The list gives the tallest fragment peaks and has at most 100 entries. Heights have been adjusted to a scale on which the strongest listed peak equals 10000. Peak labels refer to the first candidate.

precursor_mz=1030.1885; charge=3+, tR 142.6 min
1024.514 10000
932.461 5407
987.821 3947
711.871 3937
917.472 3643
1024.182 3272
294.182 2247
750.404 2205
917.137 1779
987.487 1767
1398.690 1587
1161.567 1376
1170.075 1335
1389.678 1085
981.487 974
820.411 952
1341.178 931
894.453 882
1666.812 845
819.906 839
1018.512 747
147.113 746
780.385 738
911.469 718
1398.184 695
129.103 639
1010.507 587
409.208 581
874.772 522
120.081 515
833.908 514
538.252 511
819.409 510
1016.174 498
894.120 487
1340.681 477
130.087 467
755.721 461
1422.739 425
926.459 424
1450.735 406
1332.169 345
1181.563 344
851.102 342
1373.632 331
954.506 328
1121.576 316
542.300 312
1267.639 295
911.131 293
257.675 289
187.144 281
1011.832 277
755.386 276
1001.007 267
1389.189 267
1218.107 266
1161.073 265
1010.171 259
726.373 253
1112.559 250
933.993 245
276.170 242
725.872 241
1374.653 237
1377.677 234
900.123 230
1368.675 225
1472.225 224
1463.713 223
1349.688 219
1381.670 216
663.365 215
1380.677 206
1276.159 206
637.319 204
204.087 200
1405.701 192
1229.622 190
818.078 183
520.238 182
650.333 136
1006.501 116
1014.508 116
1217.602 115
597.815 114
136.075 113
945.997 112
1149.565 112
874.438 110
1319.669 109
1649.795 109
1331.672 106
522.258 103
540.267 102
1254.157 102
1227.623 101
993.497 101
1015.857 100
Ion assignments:
imm. F: 120.081
y1-18: 129.103
y1-17: 130.087
y1: 147.113
y2-18: 276.170
y2: 294.182
y3: 409.208
y4-18: 520.238
b5-18: 522.258
y4: 538.252
b5: 540.267
b11(2+): 597.815
y5: 637.319
b13(2+): 711.871
y12(2+): 725.872
y12(2+)+i: 726.373
y6: 750.404
b14(2+): 755.386
b15(2+): 819.906
b15(2+)+i: 820.411
y14(2+): 833.908
y24(3+): 917.137
y24(3+)+i: 917.472
b17-17(2+): 945.997
b17(2+): 954.506
y8: 993.497
parent-18(3+): 1024.182
parent-17(3+): 1024.514
b20(2+): 1112.559
b21-18(2+): 1161.073
b21-17(2+): 1161.567
b21(2+): 1170.075
y10: 1181.563
b22-18(2+): 1217.602
b22-17(2+): 1218.107
b23-17(2+): 1267.639
b23(2+): 1276.159
y23(2+): 1331.672
b24-17(2+): 1332.169
b24(2+): 1340.681
b24(2+)+i: 1341.178
b25-18(2+): 1389.189
b25-17(2+): 1389.678
b25(2+): 1398.184
b25(2+)+i: 1398.690
b13-17: 1405.701
b13: 1422.739
y12: 1450.735
y14-17: 1649.795
y14: 1666.812
Interpretation: [Gln->pyro-Glu]-QLDSIVGERGRLDSELRGMQDLVEDFK
P(correct): 99%
Not ruled out: none found
PTMs: cyclisation to pyroglutamate on the N-terminus
Precursor mass error: +4.6 ppm
Intensity explained: 65%
Protein match: Keratin, type II cytoskeletal 6A (KRT6A, P02538)
Position in protein: 224-250
Species: Homo sapiens

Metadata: This sample is of Homo sapiens origin. Experimental condition: material: stimulated saliva; extract: LysC and trypsin digest; method: nano-LC C18 reversed phase, Q Exactive HF, top12 DDA HCD. Enzyme used for proteolysis: trypsin. Fragmentation: HCD.